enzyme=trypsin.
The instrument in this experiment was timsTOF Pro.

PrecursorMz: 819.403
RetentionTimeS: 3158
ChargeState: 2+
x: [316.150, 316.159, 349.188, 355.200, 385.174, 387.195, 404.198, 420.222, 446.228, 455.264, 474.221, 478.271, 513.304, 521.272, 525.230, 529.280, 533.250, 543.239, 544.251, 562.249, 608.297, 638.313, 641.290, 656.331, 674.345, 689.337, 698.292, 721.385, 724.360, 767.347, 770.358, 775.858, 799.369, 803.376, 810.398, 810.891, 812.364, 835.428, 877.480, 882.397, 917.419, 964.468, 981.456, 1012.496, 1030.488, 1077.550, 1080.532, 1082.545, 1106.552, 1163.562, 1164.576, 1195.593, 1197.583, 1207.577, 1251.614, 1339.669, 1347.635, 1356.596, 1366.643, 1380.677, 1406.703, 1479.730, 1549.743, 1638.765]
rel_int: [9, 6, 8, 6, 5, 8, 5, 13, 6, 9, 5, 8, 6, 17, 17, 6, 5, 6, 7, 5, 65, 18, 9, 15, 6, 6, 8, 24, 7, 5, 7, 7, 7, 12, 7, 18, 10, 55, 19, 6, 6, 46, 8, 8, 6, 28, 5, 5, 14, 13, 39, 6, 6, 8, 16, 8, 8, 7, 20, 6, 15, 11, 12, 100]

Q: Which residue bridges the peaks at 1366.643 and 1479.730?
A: Here the gap is 113.087, a match for leucine or isoleucine (L/I) with its residue mass of 113.084.

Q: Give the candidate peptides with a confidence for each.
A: ASIDSSLENLSTASSR
Match probability: 99%
Also possible: n/a

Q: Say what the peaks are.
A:
349.19 → y3
420.22 → y4
521.27 → y5
608.30 → y6
721.39 → y7
835.43 → y8
964.47 → y9
1077.55 → y10
1164.58 → y11
1251.61 → y12
1366.64 → y13
1479.73 → y14
387.20 → b4
474.22 → b5
674.35 → b7
803.38 → b8
917.42 → b9
1030.49 → b10
1549.74 → y15-NH3
543.24 → b6-H2O
656.33 → b7-H2O
1012.50 → b10-H2O
810.40 → p-H2O++
810.89 → p-NH3++
316.15 → internal-SID

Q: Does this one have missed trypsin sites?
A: Zero missed sites.

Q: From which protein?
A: Ras GTPase-activating protein nGAP (RASAL2, Q9UJF2), residues 798 to 813.

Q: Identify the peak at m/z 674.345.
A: m/z 674.345 is b7: the first 7 residues (ASIDSSL), charge 1+.